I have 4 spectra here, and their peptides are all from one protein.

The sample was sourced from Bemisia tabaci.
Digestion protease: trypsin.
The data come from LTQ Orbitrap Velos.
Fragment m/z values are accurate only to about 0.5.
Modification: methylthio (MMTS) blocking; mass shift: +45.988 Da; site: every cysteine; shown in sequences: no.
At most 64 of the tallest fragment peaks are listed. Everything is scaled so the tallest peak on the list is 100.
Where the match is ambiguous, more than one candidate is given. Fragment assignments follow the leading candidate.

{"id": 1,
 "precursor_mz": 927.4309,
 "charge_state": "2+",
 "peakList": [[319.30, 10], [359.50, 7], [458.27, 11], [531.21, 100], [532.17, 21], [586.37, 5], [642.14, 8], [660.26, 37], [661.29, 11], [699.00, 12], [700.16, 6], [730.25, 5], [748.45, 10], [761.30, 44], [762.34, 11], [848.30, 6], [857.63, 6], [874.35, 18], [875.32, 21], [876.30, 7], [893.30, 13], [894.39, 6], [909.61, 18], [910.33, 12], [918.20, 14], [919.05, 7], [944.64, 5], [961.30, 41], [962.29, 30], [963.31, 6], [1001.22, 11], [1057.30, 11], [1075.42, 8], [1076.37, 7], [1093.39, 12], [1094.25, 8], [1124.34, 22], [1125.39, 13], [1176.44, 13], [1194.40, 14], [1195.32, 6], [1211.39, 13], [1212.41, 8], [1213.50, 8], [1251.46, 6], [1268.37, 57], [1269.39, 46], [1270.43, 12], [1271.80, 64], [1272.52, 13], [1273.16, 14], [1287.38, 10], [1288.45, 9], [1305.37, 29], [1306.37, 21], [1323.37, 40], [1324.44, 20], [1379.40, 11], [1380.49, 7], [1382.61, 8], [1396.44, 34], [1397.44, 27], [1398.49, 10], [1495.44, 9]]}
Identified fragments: y5 at 531.21, y12 at 1268.37, y12 M+1 at 1269.39, y7 at 761.30, y9 at 961.30, b13 at 1323.37, y6 at 660.26, y13 at 1396.44, y9 M+1 at 962.29, b13-H2O at 1305.37, y13 M+1 at 1397.44, y10 at 1124.34, y5 M+1 at 532.17, b13-H2O M+1 at 1306.37, b9-H2O at 875.32, b13 M+1 at 1324.44, y8 at 874.35, b12 at 1194.40, precursor-H2O(2+) at 918.20, y10 M+1 at 1125.39, y11 at 1211.39, b9 at 893.30, b12-H2O at 1176.44, b11 at 1093.39, y13(2+) at 699.00, b5 at 458.27, y7 M+1 at 762.34, y13-NH3 at 1379.40, y6 M+1 at 661.29, y14(2+) at 748.45, y14 at 1495.44, y6-H2O at 642.14, y11 M+1 at 1212.41, b11 M+1 at 1094.25, b11-H2O at 1075.42, y13-NH3 M+1 at 1380.49, y12-NH3 at 1251.46, b12 M+1 at 1195.32, b9 M+1 at 894.39, b8 at 730.25, b6 at 586.37
Proposed peptide: SGDVVQGSYSLTEPDGSR - confident

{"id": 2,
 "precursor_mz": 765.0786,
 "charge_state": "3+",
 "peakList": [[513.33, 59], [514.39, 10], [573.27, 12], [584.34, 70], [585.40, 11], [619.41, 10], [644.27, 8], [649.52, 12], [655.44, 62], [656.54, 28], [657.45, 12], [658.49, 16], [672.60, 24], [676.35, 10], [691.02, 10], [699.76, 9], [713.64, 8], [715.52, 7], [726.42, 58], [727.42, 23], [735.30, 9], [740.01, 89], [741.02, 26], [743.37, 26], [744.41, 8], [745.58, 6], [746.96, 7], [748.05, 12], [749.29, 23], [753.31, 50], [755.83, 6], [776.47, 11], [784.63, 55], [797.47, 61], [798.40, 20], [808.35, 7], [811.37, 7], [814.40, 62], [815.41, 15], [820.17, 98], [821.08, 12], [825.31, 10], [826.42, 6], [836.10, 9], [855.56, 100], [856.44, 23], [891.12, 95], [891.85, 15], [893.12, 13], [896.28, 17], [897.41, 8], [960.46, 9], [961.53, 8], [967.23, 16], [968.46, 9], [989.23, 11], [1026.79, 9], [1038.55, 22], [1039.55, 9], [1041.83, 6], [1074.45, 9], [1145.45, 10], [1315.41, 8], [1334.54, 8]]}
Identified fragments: b18(2+) at 855.56, b17(2+) at 820.17, b19(2+) at 891.12, b15-H2O(2+) at 740.01, y6 at 584.34, b9 at 814.40, y7 at 655.44, y9 at 797.47, y5 at 513.33, y8 at 726.42, b16(2+) at 784.63, b8 at 743.37, y8 M+1 at 727.42, b22(2+) at 1038.55, y9 M+1 at 798.40, b14-H2O(2+) at 658.49, b9 M+1 at 815.41, y18(2+) at 893.12, b12(2+) at 573.27, b21(2+) at 989.23, y6 M+1 at 585.40, y5 M+1 at 514.39, b12 at 1145.45, y21(2+) at 1026.79, y10 at 960.46, b8 M+1 at 744.41, a7 at 644.27
Proposed peptide: VAAPVAYAAPAYSTYAAAAPVVAK - confident

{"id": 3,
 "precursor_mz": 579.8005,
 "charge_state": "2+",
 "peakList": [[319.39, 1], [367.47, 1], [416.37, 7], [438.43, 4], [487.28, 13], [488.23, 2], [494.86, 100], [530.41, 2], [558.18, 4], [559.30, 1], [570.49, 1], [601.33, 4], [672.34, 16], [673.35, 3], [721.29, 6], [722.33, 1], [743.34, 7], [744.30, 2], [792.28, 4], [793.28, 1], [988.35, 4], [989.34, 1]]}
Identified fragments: y9(2+) at 494.86, b7 at 672.34, y4 at 487.28, b8 at 743.34, y3 at 416.37, y6 at 721.29, b6 at 601.33, y9 at 988.35, y7 at 792.28, y5 at 558.18, b5 at 438.43, b7 M+1 at 673.35, b8 M+1 at 744.30, y4 M+1 at 488.23, y9 M+1 at 989.34, y5 M+1 at 559.30, y6 M+1 at 722.33, y7 M+1 at 793.28
Proposed peptide: VAPVAYAAPHY - confident

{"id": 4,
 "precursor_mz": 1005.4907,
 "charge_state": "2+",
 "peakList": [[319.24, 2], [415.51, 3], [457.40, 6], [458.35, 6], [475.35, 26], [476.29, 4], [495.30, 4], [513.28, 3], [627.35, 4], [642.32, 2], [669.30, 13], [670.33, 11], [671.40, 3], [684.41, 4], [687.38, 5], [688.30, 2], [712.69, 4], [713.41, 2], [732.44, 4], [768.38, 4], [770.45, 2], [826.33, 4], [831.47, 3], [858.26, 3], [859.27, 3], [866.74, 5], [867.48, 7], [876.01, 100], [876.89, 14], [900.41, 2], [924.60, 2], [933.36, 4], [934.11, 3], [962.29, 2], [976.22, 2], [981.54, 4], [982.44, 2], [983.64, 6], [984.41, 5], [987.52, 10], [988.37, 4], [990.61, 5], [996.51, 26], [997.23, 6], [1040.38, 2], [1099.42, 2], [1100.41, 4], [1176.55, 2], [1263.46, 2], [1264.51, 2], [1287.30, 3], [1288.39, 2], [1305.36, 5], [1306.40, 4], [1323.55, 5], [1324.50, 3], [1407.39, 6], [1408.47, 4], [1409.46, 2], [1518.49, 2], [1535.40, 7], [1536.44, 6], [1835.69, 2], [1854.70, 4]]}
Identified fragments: y16(2+) at 876.01, precursor-H2O(2+) at 996.51, y4 at 475.35, y6-H2O at 669.30, y4-H2O at 457.40, b13 at 1323.55, y6 at 687.38, y12(2+) at 684.41, y4 M+1 at 476.29, b13 M+1 at 1324.50, b8-NH3 at 713.41, b18 at 1835.69, b12-H2O at 1176.55, y8-NH3 at 900.41, y6 M+1 at 688.30
Proposed peptide: SGDVVQGSYSLTEPDGSRR - probable

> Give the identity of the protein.
Cuticle protein (BEMITA_LOCUS4195, A0A9P0A2F5).

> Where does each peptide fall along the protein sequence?
VAAPVAYAAPAYSTYAAAAPVVAK (113-136), SGDVVQGSYSLTEPDGSR (179-196), SGDVVQGSYSLTEPDGSRR (179-197), VAPVAYAAPHY (231-241).

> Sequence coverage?
That is 54 of 241 residues, so 22%.